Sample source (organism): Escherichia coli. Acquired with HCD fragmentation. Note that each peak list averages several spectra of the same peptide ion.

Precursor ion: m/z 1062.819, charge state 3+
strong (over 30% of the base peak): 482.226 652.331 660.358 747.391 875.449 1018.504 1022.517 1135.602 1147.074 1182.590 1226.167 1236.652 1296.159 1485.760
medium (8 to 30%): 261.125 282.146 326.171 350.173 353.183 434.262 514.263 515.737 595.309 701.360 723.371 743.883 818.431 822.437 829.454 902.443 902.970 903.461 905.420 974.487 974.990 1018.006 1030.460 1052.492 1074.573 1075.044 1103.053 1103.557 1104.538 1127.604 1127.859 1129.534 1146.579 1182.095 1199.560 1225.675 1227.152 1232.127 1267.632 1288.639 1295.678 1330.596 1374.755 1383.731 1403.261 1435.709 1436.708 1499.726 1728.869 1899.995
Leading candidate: KSNPSPYMFFMQDN(deam)DFTLFGASPESSLK
Probability: 0.99
PTMs: deamidation on N14; Formula: C144H208N32O46S2; Bonds covered: 14 of 27; From protein: Anthranilate synthase component 1 (trpE, P00895); Location: 286-313; Organism: Escherichia coli
Interpreted peaks: 282.146 (internal-PSP), 434.262 (y4), 514.263 (b5), 660.358 (y6), 747.391 (y7), 818.431 (y8), 875.449 (y9), 905.420 (b8), 1022.517 (y10), 1052.492 (b9), 1135.602 (y11), 1199.560 (b10), 1236.652 (y12), 1330.596 (b11), 1383.731 (y13)